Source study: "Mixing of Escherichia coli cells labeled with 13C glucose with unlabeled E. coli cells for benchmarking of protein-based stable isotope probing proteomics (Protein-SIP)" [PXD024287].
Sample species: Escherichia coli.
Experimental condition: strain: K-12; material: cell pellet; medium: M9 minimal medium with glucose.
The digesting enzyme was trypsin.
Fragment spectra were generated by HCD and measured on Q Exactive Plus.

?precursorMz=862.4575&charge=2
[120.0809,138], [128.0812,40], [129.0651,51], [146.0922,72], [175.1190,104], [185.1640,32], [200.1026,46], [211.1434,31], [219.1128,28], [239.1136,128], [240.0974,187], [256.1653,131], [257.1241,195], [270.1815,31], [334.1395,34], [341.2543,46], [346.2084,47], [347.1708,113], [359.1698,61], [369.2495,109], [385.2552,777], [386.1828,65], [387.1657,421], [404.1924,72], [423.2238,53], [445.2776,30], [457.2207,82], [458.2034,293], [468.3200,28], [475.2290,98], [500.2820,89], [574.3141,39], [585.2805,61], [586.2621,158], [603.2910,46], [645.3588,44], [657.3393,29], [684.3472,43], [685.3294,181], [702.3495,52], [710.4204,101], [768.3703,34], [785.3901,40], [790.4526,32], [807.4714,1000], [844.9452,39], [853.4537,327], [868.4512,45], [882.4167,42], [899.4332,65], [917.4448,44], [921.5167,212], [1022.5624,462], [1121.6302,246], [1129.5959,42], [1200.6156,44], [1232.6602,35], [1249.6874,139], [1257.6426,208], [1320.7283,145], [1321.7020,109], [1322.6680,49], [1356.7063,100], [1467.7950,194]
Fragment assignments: y1 +R (175.1190) | y3 +PL (385.2552) | y4 +D (500.2820) | y6 +PI (710.4204) | y7 +P (807.4714) | y8 +N (921.5167) | y9 +T (1022.5624) | y10 +V (1121.6302) | y11 +Q (1249.6874) | y12 +A (1320.7283) | y13 +F (1467.7950) | b2 +QQ (257.1241) | b3 +F (404.1924) | b4 +A (475.2290) | b5 +Q (603.2910) | b6 +V (702.3495) | b8 +TN (917.4448) | y7-17 (790.4526) | y11-17 (1232.6602) | b2-18 (239.1136) | b2-17 (240.0974) | b3-18 (386.1828) | b3-17 (387.1657) | b4-18 (457.2207) | b4-17 (458.2034) | b5-18 (585.2805) | b5-17 (586.2621) | b6-18 (684.3472) | b6-17 (685.3294) | b7-18 (785.3901) | b8-18 (899.4332) | parent-18^2 (853.4537) | internal AQ (200.1026) | internal PI (211.1434) | internal FA (219.1128) | internal QFA (347.1708) | internal PPID (423.2238) | immonium F (120.0809)
Peptide: QQFAQVTNPPIDPLR
Posterior probability: 0.99
Modifications: none
Elemental formula: C77H122N22O23
Theoretical neutral mass: 1722.9053 Da
Backbone bonds with an ion: 11 of 14
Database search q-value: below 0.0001
From protein: Glutamate synthase [NADPH] large chain (gltB, P09831)
Species: Escherichia coli
Likely interfering peptide: VGVIVGAEQQVAEVAQK (2+), giving b3 (256.1653) | y3 (346.2084) | b4 (369.2495) | y4 (445.2776) | b5 (468.3200) | y6 (645.3588) | y11 (1200.6156) | y12 (1257.6426) | y13 (1356.7063)